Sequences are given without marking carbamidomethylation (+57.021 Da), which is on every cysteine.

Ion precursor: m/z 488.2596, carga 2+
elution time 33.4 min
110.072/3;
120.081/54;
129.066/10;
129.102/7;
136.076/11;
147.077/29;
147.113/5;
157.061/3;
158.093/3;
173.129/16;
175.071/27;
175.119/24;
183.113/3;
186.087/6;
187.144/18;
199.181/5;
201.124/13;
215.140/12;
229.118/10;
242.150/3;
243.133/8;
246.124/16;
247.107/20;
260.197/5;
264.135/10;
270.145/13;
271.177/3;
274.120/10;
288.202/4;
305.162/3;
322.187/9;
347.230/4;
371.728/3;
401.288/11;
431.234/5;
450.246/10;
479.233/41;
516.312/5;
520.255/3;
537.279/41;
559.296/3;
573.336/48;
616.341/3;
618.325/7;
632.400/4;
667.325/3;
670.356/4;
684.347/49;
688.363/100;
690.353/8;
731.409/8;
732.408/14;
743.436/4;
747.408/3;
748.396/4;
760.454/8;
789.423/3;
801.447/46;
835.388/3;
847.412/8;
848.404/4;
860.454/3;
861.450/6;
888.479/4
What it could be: {"SSLDGDIIR": "very high"}
Modifications: none
Elemental formula: C40H70N12O16
Calculated mass: 974.5033 Da
Mass error: +1.4 ppm
Share of listed intensity explained: 39%
Cleavages seen: 8 of 8
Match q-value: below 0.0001
Taxon: Mus musculus
Observed mass: 974.505 Da
Order taken from the database: none
Marked peaks:
147.077  a2
157.061  b2-18
158.093  y1-17
175.071  b2
175.119  y1
270.145  b3-18
271.177  y2-17
288.202  y2
401.288  y3
516.312  y4
573.336  y5
670.356  y6-18
688.363  y6
801.447  y7
888.479  y8
Likely co-fragmented peptide: QYFSQFR [z=2] - y2 322.187, y3 450.246, y4 537.279, y5 684.347, y6 847.412

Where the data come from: Species sampled: Mus musculus. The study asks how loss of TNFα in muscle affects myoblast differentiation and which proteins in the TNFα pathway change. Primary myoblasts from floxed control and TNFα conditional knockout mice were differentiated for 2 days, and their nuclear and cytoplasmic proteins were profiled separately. The sample: material: primary myoblasts; genotype: floxed control (Tnf flox); time: 2 days differentiation; extract: cytoplasmic protein fraction. enzyme=trypsin. Fragmentation: HCD; instrument: Orbitrap Exploris 480.